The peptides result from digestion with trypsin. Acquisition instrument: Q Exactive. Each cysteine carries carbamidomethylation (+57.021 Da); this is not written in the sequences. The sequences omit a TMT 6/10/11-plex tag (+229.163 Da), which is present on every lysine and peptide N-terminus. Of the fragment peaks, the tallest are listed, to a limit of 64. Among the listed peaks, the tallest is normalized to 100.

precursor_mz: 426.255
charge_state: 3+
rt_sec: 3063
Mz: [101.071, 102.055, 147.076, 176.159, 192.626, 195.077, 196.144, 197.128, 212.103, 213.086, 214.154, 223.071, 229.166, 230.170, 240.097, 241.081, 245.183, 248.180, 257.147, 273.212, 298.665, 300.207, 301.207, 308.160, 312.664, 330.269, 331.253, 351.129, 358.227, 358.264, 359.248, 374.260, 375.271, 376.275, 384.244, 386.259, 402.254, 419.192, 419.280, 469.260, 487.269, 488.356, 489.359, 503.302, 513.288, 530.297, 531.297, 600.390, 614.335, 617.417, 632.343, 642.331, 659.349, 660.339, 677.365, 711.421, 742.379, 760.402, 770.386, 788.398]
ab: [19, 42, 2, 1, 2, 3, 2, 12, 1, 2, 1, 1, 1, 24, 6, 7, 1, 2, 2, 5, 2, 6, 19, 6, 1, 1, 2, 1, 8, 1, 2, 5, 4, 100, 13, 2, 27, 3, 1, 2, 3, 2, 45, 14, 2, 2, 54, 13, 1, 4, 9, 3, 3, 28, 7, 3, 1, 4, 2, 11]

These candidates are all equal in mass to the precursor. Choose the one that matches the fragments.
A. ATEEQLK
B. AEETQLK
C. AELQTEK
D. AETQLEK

A
How many b and y ions match? 9 for A, 7 for B, 2 for C and 4 for D.

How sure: confident
Annotated peaks: 376.275 [y(1)], 489.359 [y(2)], 245.183 [y(2)(2+)], 617.417 [y(3)], 301.207 [b(1)], 402.254 [b(2)], 531.297 [b(3)], 660.339 [b(4)], 788.398 [b(5)], 358.264 [y(1)-H2O], 359.248 [y(1)-NH3], 600.390 [y(3)-NH3], 384.244 [b(2)-H2O], 513.288 [b(3)-H2O], 642.331 [b(4)-H2O], 770.386 [b(5)-H2O], 273.212 [a(1)], 374.260 [a(2)], 503.302 [a(3)], 632.343 [a(4)], 760.402 [a(5)], 101.071 [imm. Q], 102.055 [imm. E], 230.170 [whole tag]